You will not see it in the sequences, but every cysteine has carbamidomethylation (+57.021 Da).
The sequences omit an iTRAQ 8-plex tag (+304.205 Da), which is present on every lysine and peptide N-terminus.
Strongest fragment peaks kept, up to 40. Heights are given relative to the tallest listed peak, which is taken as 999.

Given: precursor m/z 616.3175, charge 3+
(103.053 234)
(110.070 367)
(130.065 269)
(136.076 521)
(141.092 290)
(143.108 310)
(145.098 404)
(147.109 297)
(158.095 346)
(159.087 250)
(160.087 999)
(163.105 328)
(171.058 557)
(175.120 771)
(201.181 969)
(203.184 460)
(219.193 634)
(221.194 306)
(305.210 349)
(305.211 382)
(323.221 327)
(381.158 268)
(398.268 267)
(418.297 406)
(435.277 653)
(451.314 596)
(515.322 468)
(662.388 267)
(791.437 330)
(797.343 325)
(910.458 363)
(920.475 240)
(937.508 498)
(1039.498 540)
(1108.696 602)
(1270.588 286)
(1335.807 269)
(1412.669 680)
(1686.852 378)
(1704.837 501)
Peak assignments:
175.120: y1
435.277: y3
910.458: y7
1039.498: y8
937.508: b5
1412.669: b9
158.095: y1-17
515.322: b2-17
662.388: b3-17
791.437: b4-17
920.475: b5-17
Plausible peptides: {"ARFEELCSDLFR": 0.90}
Modifications: only the fixed ones
Elemental formula: C74[13C]7H127N22[15N]O24S
Calculated monoisotopic mass: 1845.9350 Da
Explained intensity: 30%
Cleavages seen: 4 of 11
Observed mass: 1845.931 Da

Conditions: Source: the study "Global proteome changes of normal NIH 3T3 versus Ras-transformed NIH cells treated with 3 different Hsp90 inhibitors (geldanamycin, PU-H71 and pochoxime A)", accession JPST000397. Sample from Mus musculus. Experimental condition: material: cultured fibroblast cells; time: 24 h treatment; medium: DMEM with 10% fetal bovine serum; mixed in run: normal NIH-3T3 and Ras-transformed NIH-3T3 cells treated with vehicle (DMSO), geldanamycin, PU-H71 or pochoxime A. Protein cleavage by trypsin. These spectra were measured on TripleTOF 5600.